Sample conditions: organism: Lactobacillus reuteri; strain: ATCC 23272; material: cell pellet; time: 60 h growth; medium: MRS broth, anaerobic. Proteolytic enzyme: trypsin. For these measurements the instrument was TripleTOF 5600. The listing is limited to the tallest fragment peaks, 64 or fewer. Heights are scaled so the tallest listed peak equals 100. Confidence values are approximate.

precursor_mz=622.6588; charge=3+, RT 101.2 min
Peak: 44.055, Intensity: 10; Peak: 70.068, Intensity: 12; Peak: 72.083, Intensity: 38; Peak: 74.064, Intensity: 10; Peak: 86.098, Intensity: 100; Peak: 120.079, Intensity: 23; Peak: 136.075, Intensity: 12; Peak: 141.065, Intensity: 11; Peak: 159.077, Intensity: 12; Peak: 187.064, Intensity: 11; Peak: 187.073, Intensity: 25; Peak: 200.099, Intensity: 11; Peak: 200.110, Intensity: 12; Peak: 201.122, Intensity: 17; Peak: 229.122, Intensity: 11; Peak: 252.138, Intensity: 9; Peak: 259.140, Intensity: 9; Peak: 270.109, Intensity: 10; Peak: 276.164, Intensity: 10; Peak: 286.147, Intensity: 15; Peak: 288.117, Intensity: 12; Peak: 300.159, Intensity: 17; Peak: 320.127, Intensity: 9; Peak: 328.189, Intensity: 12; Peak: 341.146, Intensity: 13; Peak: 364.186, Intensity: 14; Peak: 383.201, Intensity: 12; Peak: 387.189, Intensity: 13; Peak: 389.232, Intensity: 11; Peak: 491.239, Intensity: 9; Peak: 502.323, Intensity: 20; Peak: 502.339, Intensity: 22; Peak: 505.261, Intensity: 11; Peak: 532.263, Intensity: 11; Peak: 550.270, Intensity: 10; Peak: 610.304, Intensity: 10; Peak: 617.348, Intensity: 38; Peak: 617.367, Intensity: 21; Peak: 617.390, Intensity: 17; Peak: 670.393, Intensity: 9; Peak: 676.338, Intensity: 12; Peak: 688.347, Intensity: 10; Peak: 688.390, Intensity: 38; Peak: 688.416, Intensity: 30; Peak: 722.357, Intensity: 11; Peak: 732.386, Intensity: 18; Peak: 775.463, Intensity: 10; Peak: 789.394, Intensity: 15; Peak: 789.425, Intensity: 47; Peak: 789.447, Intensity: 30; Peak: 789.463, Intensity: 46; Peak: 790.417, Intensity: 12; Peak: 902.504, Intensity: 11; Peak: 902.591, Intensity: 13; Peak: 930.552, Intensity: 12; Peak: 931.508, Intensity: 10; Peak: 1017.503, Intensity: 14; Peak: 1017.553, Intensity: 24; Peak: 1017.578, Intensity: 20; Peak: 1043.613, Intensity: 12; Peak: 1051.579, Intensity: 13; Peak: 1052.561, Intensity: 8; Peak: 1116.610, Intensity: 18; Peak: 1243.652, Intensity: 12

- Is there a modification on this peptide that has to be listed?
  Modifications to report: none.

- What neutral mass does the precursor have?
  Result 1864.955 Da; calc: (m/z − 1.00728) × 3.

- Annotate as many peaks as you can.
  immonium L/I at 86.098, y6 at 688.390, immonium V at 72.083, y7 at 789.447, b2 at 187.073, y9 at 1017.553, y4 at 502.339, y5 at 617.367, y10 at 1116.610, b3 at 300.159, int(SYL) at 364.186, b4 at 387.189, int(TAD) at 288.117, immonium Y at 136.075, a2 at 159.077, int(LVD) at 328.189, y8 at 902.504, int(TAD-H2O) at 270.109, y2 at 276.164, y6-H2O at 670.393, y2-NH3 at 259.140

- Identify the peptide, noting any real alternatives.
  GELSSYLVDITADILTR
Est. probability: 0.99
Alternatives: -

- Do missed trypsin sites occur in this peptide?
  None present.

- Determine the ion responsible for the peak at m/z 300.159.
  m/z 300.159 represents b3, namely the first 3 residues (GEL), charge 1+.